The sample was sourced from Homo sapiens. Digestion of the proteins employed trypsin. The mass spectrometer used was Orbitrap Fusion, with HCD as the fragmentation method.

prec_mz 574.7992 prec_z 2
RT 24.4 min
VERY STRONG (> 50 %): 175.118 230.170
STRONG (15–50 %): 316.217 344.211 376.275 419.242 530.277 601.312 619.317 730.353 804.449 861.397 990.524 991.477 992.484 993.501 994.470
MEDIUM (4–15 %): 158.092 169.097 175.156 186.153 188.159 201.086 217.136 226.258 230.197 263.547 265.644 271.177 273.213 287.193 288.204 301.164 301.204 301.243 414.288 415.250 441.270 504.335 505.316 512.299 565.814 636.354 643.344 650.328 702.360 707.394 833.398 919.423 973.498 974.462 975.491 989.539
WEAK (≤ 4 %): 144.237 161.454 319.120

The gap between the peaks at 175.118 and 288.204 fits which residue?
The residue mass of leucine or isoleucine (L/I) is 113.084, which matches the gap of 113.086.

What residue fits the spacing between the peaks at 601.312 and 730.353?
A residue mass of 129.043, that of glutamate (E), matches the observed gap of 129.041.

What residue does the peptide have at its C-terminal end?
Arginine, i.e. R.

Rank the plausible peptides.
[TMT6plex]-GQDAEMLR
Assignment confidence: 0.99

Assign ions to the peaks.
{"whole tag": 230.170, "y1": 175.118, "b5": 730.353, "b3": 530.277, "y5": 619.317, "b6": 861.397, "b4": 601.312, "y3": 419.242, "y1-NH3": 158.092, "a5": 702.360, "y2-NH3": 271.177, "b2": 415.250, "b1": 287.193, "y5-H2O(2+)": 301.164, "a6": 833.398, "y4-H2O(2+)": 265.644, "y2": 288.204}